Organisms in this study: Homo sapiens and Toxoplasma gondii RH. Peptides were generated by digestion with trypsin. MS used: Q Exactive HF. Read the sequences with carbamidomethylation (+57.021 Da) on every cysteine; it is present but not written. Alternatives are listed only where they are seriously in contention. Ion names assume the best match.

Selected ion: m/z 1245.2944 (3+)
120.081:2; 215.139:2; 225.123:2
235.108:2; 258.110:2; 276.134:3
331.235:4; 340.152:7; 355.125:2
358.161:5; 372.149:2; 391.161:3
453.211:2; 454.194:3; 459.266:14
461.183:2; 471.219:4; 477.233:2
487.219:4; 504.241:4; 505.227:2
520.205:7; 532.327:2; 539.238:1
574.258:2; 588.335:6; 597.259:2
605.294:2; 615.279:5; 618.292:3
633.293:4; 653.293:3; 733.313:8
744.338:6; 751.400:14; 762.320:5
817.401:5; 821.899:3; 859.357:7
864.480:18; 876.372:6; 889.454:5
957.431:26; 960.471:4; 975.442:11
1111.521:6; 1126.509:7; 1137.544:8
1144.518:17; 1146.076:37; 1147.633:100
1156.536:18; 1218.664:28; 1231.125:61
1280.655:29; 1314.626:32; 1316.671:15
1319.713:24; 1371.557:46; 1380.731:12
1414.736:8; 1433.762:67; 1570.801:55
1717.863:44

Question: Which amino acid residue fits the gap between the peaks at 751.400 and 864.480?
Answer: The step is 113.080; leucine or isoleucine (L/I) has residue mass 113.084 and matches it.

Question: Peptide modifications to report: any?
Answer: The answer is no.

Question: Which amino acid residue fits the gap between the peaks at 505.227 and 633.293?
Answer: Peak-to-peak difference 128.066; matches glutamine (Q), residue mass 128.059.

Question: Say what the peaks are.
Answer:
331.24 y3 +ALK
588.34 y5 +EQ
751.40 y6 +Y
864.48 y7 +L
1147.63 y10 +PSV
1218.66 y11 +A
1319.71 y12 +T
1433.76 y13 +N
1570.80 y14 +H
1717.86 y15 +F
1146.08 y20(2+)
1231.13 y22(2+) +GI
1280.66 y23(2+) +V
358.16 b3 +EID
505.23 b4 +F
633.29 b5 +Q
762.32 b6 +E
876.37 b7 +N
975.44 b8 +V
1137.54 y20-17(2+)
225.12 b2-18
340.15 b3-18
487.22 b4-18
615.28 b5-18
859.36 b7-17
957.43 b8-18
1156.54 b10-18
215.14 a2
477.23 a4
605.29 a5
258.11 QE internal
276.13 FQ internal
372.15 QEN internal
391.16 DFQ internal
461.18 TCAQ internal
471.22 QENV internal
504.24 IDFQ internal
520.21 DFQE internal
120.08 immonium F

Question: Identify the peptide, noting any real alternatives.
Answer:
  EIDFQENVQAVGITCAQLFHNTAPSVLYEQALK 99%

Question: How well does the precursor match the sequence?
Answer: Calculated m/z: 1245.2892; error: +4.2 ppm.

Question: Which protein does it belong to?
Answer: phosphoenolpyruvate carboxykinase (ATP) (TGVEG_289650, V4Z074, Toxoplasma gondii), residues 147 to 179 (not unique: other genes encoding it, 1).

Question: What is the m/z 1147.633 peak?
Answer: For m/z 1147.633, the assignment is y10: the last 10 residues (PSVLYEQALK), charge 1+.

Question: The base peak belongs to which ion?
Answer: Ion: y10. m/z: 1147.633. Corresponds to the last 10 residues (PSVLYEQALK), charge 1+.